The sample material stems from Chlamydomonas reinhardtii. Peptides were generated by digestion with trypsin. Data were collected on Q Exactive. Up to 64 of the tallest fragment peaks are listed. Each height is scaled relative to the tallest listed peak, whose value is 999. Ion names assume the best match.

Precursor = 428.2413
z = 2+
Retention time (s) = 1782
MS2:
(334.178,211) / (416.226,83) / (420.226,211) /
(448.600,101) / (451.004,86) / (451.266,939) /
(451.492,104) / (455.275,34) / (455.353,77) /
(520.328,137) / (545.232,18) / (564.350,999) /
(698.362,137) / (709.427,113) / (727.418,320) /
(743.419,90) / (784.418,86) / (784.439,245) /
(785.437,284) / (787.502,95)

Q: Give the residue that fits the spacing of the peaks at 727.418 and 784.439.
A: Peak-to-peak difference 57.021; matches glycine (G), residue mass 57.021.

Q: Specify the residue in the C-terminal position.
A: R = arginine.

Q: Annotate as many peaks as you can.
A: 451.266 y_3 +YIR, 564.350 y_4 +I, 727.418 y_5 +Y, 784.439 y_6 +G, 334.178 internal GYI

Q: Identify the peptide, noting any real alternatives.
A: AGYIYIR (confident, 99%)

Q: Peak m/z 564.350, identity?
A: m/z 564.350 is y_4: the last 4 residues (IYIR), charge 1+.